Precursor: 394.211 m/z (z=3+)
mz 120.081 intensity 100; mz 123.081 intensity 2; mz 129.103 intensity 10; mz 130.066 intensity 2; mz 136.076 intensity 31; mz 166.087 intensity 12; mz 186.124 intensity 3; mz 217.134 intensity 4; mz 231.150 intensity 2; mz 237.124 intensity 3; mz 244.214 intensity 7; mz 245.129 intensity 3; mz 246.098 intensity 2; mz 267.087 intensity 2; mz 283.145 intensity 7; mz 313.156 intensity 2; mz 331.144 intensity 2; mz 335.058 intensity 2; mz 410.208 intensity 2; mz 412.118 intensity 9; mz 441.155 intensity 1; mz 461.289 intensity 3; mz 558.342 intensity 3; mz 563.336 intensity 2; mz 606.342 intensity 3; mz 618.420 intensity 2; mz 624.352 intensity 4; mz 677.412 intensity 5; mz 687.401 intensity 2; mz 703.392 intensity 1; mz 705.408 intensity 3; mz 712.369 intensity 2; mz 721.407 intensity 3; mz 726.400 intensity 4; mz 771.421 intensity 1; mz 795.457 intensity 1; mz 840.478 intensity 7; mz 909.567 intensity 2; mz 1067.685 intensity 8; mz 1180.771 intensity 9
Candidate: FYGKKFPFF
Posterior probability: 0.99
Molecular formula: C64H81N11O11
Monoisotopic mass: 1179.6117 Da
Explained intensity: 65%
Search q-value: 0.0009
Taxon: Homo sapiens
Observed mass: 1179.611 Da
Annotated peaks:
| m/z | ion |
|---|---|
| 120.08 | Imm-F |
| 136.08 | Imm-Y |
| 166.09 | y1 |
| 283.15 | a2 |
| 217.13 | int FP-CO |
| 624.35 | b5 |
| 461.29 | int GKKF |
| 606.34 | b5-H2O |
| 245.13 | int FP |
| 186.12 | int GK |
| 410.21 | y3 |
| 313.16 | y2 |
| 771.42 | b6 |

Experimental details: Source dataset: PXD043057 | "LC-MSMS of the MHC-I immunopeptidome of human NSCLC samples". The biological material was derived from Homo sapiens. Experimental condition: material: lung tumor tissue; clinical group: non-small cell lung carcinoma; extract: MHC class I immunoprecipitation (W6/32), eluted peptides. The peptides went into the measurement without being digested by a protease. Instrument: orbitrap.